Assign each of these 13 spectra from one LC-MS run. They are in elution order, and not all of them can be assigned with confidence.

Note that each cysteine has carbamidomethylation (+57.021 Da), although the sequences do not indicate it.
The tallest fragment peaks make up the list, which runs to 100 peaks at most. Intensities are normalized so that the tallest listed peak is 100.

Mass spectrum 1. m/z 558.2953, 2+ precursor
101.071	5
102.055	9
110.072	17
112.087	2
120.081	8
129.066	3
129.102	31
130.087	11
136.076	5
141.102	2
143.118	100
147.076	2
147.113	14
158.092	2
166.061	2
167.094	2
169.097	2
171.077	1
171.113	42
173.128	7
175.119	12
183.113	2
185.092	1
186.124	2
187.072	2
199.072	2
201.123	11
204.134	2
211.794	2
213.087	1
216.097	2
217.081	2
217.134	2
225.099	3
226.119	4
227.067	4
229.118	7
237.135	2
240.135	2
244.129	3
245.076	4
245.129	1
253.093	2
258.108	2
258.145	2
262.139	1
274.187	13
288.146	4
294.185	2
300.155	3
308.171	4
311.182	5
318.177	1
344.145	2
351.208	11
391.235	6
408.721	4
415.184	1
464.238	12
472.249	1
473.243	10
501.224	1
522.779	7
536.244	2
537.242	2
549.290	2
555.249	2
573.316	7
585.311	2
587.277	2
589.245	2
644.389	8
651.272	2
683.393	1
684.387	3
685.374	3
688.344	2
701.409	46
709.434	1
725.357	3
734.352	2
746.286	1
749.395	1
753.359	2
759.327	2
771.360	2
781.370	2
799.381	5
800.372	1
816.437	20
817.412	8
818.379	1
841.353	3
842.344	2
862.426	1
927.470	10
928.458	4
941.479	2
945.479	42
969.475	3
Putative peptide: AVEDGPRPFK
ID confidence: 99%
Not ruled out: nothing close
Modifications: none; Monoisotopic mass: 1114.5771 Da; Cleavages seen: 8 of 9; Protein match: Large ribosomal subunit protein uL18 (RPL5, P26321); Protein's organism: Saccharomyces cerevisiae
Matched peaks: 102.055 E immonium; 112.087 R-NH3 immonium; 120.081 F immonium; 129.102 y1-H2O; 130.087 y1-NH3; 143.118 a2; 147.113 y1; 171.113 b2; 201.123 internal-VE-CO; 217.081 internal-ED-CO; 217.134 internal-PF-CO; 227.067 internal-ED-H2O; 229.118 internal-VE; 245.076 internal-ED; 245.129 internal-PF; 294.185 y2; 300.155 b3; 311.182 internal-GPR; 344.145 internal-VED; 351.208 y6 2+; 391.235 y3; 408.721 y7 2+; 415.184 b4; 464.238 y8-H2O 2+; 473.243 y8 2+; 522.779 y9 2+; 549.290 precursor-H2O 2+; 644.389 y5; 684.387 y6-NH3; 701.409 y6; 725.357 b7; 816.437 y7; 927.470 y8-H2O; 928.458 y8-NH3; 941.479 a9; 945.479 y8; 969.475 b9

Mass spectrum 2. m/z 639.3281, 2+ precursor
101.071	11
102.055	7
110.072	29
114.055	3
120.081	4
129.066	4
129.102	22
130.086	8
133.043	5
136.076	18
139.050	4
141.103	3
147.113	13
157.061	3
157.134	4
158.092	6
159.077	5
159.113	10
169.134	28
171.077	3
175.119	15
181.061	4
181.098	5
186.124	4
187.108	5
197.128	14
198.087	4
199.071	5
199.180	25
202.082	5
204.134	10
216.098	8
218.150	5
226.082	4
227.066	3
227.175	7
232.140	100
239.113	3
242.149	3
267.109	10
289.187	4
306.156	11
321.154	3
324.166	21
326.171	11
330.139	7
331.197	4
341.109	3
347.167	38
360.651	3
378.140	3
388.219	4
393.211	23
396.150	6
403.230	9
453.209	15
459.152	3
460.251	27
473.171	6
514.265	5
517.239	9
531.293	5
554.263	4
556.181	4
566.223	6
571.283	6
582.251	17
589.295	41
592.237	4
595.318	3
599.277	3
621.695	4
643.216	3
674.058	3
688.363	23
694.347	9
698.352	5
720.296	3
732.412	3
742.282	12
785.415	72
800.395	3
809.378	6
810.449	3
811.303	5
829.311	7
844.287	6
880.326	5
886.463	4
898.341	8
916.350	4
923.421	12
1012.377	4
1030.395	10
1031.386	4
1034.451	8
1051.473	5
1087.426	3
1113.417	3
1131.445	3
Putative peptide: LLQNDYQNAAK
ID confidence: 99%
Not ruled out: nothing close
Modifications: none; Monoisotopic mass: 1276.6412 Da; Cleavages seen: 9 of 10; Protein match: Clathrin heavy chain (CHC1, P22137); Protein's organism: Saccharomyces cerevisiae
Matched peaks: 101.071 Q immonium; 129.102 y1-H2O; 130.086 y1-NH3; 136.076 Y immonium; 147.113 y1; 199.180 a2; 218.150 y2; 227.175 b2; 289.187 y3; 403.230 y4; 453.209 y8-H2O 2+; 514.265 y5-NH3; 517.239 y9-H2O 2+; 531.293 y5; 694.347 y6; 809.378 y7; 923.421 y8; 1034.451 y9-NH3; 1051.473 y9

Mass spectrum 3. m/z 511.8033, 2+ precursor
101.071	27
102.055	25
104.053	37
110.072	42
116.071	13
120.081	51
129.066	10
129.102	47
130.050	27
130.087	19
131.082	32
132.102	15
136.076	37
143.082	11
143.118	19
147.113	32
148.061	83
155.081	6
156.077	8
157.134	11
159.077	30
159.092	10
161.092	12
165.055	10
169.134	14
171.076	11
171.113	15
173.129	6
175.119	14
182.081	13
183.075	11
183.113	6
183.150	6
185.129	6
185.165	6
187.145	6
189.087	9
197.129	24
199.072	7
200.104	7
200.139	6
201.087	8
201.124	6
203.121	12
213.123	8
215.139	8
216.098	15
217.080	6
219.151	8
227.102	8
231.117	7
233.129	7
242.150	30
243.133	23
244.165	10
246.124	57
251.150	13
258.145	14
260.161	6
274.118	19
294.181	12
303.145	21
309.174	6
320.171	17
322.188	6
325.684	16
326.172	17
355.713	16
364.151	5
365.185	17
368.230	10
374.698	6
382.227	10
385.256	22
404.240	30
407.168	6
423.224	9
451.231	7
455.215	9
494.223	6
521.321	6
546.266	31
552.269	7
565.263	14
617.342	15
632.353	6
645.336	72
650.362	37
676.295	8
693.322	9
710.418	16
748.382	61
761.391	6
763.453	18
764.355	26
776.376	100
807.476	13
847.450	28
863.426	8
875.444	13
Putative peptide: KAHLAEIQL
ID confidence: 65%
Not ruled out: other (35%)
Matched peaks: 101.071 Q immonium; 102.055 E immonium; 110.072 H immonium; 132.102 y1; 183.113 b2-NH3; 200.139 b2; 242.150 y2-H2O; 243.133 y2-NH3; 260.161 y2; 320.171 b3-NH3; 325.684 b6 2+; 382.227 b7 2+; 521.321 b5; 632.353 b6-H2O; 650.362 b6; 763.453 b7

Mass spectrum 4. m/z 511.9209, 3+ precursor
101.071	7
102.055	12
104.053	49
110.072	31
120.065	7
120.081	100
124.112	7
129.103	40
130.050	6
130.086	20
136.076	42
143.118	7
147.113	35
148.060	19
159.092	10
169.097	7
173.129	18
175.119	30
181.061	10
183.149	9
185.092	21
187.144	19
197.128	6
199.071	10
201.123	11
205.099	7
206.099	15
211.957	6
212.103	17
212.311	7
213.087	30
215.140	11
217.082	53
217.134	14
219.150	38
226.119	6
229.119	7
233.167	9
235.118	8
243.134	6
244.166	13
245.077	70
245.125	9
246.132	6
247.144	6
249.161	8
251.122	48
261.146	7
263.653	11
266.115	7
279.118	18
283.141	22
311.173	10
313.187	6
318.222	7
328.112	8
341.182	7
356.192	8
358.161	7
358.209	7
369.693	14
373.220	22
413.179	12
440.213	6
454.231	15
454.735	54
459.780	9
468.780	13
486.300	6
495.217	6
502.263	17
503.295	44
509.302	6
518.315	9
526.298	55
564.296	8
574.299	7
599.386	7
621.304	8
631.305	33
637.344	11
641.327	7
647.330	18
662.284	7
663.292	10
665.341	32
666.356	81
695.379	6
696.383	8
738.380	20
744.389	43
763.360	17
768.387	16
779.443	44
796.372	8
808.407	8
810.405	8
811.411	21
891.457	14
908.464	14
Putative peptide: RPFYTMPDPANPK
ID confidence: 99%
Not ruled out: nothing close
Modifications: none; Monoisotopic mass: 1532.7446 Da; Cleavages seen: 8 of 12; Protein match: Aspartate--tRNA ligase, cytoplasmic (DPS1, P04802); Protein's organism: Saccharomyces cerevisiae
Matched peaks: 104.053 M immonium; 120.081 F immonium; 129.103 y1-H2O; 130.086 y1-NH3; 136.076 Y immonium; 147.113 y1; 244.166 y2; 263.653 y5 2+; 283.141 internal-PAN; 341.182 y3-NH3; 358.209 y3; 369.693 y7 2+; 495.217 internal-PDPAN; 526.298 y5; 564.296 b4; 637.344 a5; 641.327 y6; 647.330 b5-H2O; 665.341 b5; 738.380 y7

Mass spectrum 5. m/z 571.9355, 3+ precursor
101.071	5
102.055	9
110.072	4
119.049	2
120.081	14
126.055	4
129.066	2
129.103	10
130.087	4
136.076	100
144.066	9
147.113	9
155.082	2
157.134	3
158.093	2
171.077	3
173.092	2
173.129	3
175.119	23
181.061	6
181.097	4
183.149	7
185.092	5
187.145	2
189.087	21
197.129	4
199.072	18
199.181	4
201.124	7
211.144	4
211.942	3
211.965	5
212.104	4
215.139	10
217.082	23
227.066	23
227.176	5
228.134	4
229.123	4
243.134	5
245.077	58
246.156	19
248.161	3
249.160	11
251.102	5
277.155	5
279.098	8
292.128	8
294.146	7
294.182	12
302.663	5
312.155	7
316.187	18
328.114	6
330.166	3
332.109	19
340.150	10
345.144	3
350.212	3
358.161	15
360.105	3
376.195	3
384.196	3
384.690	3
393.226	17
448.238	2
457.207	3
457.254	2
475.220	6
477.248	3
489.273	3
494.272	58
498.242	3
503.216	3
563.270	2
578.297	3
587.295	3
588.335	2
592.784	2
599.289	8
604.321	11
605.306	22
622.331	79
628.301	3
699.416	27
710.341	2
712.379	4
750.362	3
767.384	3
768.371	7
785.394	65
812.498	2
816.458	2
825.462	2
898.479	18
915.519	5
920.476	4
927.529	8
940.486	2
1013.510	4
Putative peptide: DTELADEDLLTHDAR
ID confidence: 90%
Not ruled out: nothing close
Modifications: none; Monoisotopic mass: 1712.7853 Da; Cleavages seen: 11 of 14; Protein match: Zuotin (ZUO1, P32527); Protein's organism: Saccharomyces cerevisiae
Matched peaks: 102.055 E immonium; 110.072 H immonium; 158.093 y1-NH3; 175.119 y1; 181.097 y3 2+; 189.087 a2; 199.072 b2-H2O; 217.082 b2; 246.156 y2; 328.114 b3-H2O; 498.242 y4; 592.784 y10 2+; 599.289 y5; 628.301 y11 2+; 712.379 y6; 825.462 y7; 940.486 y8

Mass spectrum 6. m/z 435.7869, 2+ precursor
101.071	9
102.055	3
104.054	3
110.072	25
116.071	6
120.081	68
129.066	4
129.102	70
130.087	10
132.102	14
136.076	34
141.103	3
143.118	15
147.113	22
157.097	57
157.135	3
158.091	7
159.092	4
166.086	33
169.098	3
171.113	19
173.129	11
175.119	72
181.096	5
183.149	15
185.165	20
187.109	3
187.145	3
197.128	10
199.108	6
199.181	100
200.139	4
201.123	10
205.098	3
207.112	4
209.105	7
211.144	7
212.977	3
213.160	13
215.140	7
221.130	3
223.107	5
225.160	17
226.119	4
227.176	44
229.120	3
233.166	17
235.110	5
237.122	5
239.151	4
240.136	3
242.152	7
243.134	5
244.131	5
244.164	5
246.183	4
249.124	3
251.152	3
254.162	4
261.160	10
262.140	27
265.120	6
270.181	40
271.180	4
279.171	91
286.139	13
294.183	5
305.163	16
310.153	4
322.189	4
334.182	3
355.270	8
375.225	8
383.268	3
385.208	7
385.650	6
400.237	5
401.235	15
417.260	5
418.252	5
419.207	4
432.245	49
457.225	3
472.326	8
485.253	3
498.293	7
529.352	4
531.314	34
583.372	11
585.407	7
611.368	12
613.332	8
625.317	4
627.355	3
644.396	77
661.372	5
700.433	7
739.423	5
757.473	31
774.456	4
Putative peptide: LLLVGLDK
ID confidence: 99%
Not ruled out: nothing close
Modifications: none; Monoisotopic mass: 869.5586 Da; Cleavages seen: 6 of 7; Protein match: Small ribosomal subunit protein uS9A (RPS16A, P0CX51); Protein's organism: Saccharomyces cerevisiae
Matched peaks: 129.102 y1-H2O; 130.087 y1-NH3; 147.113 y1; 199.181 a2; 227.176 b2; 244.131 y2-H2O; 262.140 y2; 270.181 internal-LVG; 286.139 internal-GLD; 375.225 y3; 383.268 internal-LLVG; 385.208 internal-VGLD; 432.245 y4; 531.314 y5; 644.396 y6

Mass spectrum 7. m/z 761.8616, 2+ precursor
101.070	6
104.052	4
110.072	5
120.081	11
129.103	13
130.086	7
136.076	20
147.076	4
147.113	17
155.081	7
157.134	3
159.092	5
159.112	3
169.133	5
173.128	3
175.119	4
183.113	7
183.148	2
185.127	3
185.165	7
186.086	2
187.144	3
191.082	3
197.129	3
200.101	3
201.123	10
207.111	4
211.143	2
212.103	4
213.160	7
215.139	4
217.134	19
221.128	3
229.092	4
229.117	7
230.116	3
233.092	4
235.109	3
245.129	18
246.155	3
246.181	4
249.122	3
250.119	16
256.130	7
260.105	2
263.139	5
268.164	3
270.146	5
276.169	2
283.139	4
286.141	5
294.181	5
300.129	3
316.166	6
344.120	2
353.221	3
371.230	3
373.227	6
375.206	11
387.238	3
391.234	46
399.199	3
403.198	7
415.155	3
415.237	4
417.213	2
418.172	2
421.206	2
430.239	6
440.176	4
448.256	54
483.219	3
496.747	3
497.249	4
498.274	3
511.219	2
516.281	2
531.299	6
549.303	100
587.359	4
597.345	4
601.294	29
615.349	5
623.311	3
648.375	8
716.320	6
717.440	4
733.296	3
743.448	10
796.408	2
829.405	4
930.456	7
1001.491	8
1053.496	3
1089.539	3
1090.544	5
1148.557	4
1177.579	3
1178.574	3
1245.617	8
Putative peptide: NYPFATIDPEEAR
ID confidence: 99%
Not ruled out: nothing close
Modifications: none; Monoisotopic mass: 1521.7100 Da; Cleavages seen: 9 of 12; Protein match: Obg-like ATPase 1 (OLA1, P38219); Protein's organism: Saccharomyces cerevisiae
Matched peaks: 120.081 F immonium; 136.076 Y immonium; 175.119 y1; 246.155 y2; 250.119 a2; 260.105 b2-H2O; 601.294 y5; 623.311 y11 2+; 716.320 y6; 829.405 y7; 930.456 y8; 1001.491 y9; 1148.557 y10; 1245.617 y11

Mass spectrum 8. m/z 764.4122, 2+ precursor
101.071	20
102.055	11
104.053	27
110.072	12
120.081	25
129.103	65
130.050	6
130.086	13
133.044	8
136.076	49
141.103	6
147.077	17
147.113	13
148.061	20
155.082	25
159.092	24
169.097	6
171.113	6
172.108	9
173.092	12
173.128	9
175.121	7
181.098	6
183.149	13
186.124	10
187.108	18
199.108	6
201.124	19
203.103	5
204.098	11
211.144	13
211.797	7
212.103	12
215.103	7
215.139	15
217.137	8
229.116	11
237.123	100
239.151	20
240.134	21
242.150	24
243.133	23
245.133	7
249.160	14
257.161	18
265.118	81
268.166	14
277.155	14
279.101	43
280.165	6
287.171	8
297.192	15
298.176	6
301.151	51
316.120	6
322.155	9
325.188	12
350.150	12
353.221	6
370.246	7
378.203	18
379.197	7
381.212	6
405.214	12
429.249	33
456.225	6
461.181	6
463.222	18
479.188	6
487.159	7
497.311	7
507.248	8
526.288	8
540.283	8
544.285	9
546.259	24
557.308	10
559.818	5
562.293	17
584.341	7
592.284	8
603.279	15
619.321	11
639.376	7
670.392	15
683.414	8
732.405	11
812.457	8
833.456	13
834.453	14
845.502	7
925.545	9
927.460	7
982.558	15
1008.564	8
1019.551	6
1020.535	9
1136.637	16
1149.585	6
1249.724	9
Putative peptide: TGKPLSVELGPGLME
ID confidence: 90%
Not ruled out: nothing close
Modifications: none; Monoisotopic mass: 1526.8014 Da; Cleavages seen: 10 of 14; Protein match: V-type proton ATPase catalytic subunit A (VMA1, P17255); Protein's organism: Saccharomyces cerevisiae
Matched peaks: 102.055 E immonium; 104.053 M immonium; 130.050 y1-H2O; 148.061 y1; 279.101 y2; 287.171 b3; 497.311 b5; 546.259 y5; 559.818 b12-H2O 2+; 584.341 b6; 603.279 y6; 683.414 b7; 812.457 b8; 925.545 b9; 982.558 b10; 1136.637 b12; 1249.724 b13

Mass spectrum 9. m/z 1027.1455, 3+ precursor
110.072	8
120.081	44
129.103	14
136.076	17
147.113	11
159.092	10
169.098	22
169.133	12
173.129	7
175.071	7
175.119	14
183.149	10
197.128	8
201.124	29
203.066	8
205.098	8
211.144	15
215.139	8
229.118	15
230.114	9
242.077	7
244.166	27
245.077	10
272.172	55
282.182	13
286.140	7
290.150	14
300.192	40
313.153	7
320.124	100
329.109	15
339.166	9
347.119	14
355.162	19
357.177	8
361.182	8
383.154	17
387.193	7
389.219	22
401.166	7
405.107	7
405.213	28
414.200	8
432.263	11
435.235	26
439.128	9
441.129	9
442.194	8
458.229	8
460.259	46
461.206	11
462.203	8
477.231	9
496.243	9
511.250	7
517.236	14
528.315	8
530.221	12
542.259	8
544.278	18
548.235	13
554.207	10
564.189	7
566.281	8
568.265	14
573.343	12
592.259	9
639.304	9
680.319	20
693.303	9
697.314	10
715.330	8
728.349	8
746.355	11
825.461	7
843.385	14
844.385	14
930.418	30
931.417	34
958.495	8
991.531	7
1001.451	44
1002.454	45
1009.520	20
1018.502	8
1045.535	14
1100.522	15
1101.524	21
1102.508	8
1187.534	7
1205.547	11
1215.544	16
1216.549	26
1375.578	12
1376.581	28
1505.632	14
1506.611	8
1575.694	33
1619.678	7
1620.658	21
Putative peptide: IREDLQNRFGDIDECDVASYNMYPR with an M+3 precursor
ID confidence: 85%
Not ruled out: other (15%)
Modifications: only the fixed ones; Monoisotopic mass: 3075.3815 Da; Cleavages seen: 11 of 24; Protein match: Pyruvate carboxylase 2 (PYC2, P32327); Protein's organism: Saccharomyces cerevisiae
Matched peaks: 120.081 F immonium; 136.076 Y immonium; 175.119 y1; 272.172 y2; 286.140 internal-GDI; 320.124 internal-FGD; 357.177 internal-DLQ; 401.166 internal-GDID; 405.107 internal-DEC; 435.235 y3; 566.281 y4; 680.319 y5; 843.385 y6; 844.385 y6 isotope; 930.418 y7; 931.417 y7 isotope; 1001.451 y8; 1002.454 y8 isotope; 1100.522 y9; 1101.524 y9 isotope; 1215.544 y10; 1216.549 y10 isotope; 1375.578 y11; 1376.581 y11 isotope

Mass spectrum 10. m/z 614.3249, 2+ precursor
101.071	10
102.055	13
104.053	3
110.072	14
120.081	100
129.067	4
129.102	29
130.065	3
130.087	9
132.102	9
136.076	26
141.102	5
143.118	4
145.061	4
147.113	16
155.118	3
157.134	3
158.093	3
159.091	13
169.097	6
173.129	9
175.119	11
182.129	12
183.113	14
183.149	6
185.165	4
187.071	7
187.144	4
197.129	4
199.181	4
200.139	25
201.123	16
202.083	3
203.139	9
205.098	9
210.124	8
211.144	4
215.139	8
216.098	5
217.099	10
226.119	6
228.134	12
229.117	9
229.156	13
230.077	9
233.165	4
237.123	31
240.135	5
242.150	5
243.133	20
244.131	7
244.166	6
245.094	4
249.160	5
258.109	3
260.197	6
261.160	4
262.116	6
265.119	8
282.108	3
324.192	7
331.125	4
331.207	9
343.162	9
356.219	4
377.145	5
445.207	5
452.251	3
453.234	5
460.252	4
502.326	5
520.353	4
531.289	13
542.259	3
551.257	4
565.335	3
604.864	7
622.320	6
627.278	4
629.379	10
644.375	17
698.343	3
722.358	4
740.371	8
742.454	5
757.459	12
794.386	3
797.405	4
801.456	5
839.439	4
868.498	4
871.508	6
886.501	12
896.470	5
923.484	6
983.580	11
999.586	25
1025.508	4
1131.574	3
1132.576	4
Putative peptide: EGVHGFLVGEAL
ID confidence: 70%
Not ruled out: other (30%)
Matched peaks: 102.055 a1; 110.072 H immonium; 120.081 F immonium; 132.102 y1; 187.071 b2; 203.139 y2; 258.109 internal-GEA; 722.358 b7-H2O; 740.371 b7; 839.439 b8; 896.470 b9; 1025.508 b10

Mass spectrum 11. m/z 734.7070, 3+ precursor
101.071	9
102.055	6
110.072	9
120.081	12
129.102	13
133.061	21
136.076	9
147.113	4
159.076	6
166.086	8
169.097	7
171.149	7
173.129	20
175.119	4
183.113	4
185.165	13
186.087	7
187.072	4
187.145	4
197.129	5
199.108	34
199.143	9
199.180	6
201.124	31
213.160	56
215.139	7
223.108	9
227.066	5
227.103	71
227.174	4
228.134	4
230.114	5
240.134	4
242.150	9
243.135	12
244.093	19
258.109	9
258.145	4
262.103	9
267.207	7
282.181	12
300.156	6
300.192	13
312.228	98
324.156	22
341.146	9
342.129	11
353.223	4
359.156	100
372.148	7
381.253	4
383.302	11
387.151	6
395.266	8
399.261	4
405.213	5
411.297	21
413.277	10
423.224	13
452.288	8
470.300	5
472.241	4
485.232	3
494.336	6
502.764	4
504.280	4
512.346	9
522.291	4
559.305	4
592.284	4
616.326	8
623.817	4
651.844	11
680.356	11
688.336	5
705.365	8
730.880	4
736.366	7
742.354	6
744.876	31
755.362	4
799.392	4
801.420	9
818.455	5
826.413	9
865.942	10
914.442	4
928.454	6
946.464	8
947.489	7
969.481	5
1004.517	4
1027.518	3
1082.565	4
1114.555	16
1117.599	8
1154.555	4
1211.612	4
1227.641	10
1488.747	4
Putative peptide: KNPHDIIEGINAGEIEIPEN
ID confidence: 99%
Not ruled out: nothing close
Modifications: none; Monoisotopic mass: 2201.0964 Da; Cleavages seen: 15 of 19; Protein match: Large ribosomal subunit protein uL11A (RPL12A, P0CX53); Protein's organism: Saccharomyces cerevisiae
Matched peaks: 102.055 E immonium; 110.072 H immonium; 133.061 y1; 244.093 y2-H2O; 258.109 internal-AGE; 262.103 y2; 300.156 internal-IEG; 341.146 y3-H2O; 342.129 y3-NH3; 359.156 y3; 472.241 y4; 502.764 b9 2+; 559.305 b10 2+; 592.284 b5; 616.326 b11 2+; 651.844 b12 2+; 680.356 b13 2+; 688.336 b6-NH3; 705.365 b6; 736.366 b14-NH3 2+; 744.876 b14 2+; 801.420 b15 2+; 818.455 b7; 865.942 b16 2+; 947.489 b8; 1004.517 b9; 1117.599 b10; 1488.747 b14

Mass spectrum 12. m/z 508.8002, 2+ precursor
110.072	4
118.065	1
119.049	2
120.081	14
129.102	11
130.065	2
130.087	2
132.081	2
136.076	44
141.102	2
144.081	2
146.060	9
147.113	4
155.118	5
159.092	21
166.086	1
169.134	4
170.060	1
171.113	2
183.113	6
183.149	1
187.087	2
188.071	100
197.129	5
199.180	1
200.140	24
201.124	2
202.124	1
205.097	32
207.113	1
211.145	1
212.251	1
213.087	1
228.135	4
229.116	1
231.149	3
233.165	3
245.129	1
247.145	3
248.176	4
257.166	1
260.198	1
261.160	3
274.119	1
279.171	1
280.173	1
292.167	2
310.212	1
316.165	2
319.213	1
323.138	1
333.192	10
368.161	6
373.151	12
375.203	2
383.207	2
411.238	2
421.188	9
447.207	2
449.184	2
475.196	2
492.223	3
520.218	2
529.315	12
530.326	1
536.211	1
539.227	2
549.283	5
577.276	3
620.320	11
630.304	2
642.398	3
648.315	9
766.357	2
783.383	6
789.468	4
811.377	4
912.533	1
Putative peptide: NLFLPVWK
ID confidence: 60%
Not ruled out: other (40%)
Matched peaks: 120.081 F immonium; 129.102 y1-H2O; 130.087 y1-NH3; 147.113 y1; 159.092 W immonium; 200.140 a2; 228.135 b2; 310.212 internal-LPV; 316.165 y2-NH3; 333.192 y2; 375.203 b3; 383.207 internal-PVW; 529.315 y4; 642.398 y5; 789.468 y6

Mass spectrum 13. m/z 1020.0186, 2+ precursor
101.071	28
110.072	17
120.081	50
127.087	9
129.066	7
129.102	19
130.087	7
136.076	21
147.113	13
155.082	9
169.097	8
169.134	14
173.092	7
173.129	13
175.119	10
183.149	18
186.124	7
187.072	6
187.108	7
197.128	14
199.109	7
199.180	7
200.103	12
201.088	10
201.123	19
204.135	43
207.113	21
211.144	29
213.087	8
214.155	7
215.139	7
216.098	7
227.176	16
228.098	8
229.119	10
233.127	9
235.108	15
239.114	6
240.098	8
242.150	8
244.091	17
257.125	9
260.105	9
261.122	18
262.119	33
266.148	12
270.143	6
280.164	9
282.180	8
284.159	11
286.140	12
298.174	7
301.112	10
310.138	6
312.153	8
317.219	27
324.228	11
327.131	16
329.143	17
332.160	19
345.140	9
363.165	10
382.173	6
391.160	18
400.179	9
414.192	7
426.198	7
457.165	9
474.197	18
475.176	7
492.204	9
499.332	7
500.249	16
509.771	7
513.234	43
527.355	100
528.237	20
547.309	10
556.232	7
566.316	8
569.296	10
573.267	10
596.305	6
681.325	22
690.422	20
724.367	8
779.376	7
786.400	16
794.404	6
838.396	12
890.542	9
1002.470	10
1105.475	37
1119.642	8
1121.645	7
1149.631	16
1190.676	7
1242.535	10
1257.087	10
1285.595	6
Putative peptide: FNETVEEATQSLYPLIGK
ID confidence: 99%
Not ruled out: nothing close
Modifications: none; Monoisotopic mass: 2038.0259 Da; Cleavages seen: 10 of 17; Protein match: Ketol-acid reductoisomerase, mitochondrial (ILV5, P06168); Protein's organism: Saccharomyces cerevisiae
Matched peaks: 101.071 Q immonium; 120.081 F immonium; 129.102 y1-H2O; 130.087 y1-NH3; 136.076 Y immonium; 147.113 y1; 186.124 y2-H2O; 187.108 y2-NH3; 204.135 y2; 262.119 b2; 317.219 y3; 324.228 internal-PLI; 327.131 internal-NET-H2O; 345.140 internal-NET; 363.165 a3; 391.160 b3; 474.197 b4-H2O; 527.355 y5; 573.267 b5-H2O; 690.422 y6; 890.542 y8; 1119.642 y10; 1190.676 y11

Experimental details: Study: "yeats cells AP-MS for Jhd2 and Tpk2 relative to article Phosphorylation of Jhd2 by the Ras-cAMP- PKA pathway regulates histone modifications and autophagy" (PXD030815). Source species: Saccharomyces cerevisiae. Proteins were proteolysed with trypsin. Mass spectrometer: Q Exactive HF. Fragmentation method: HCD.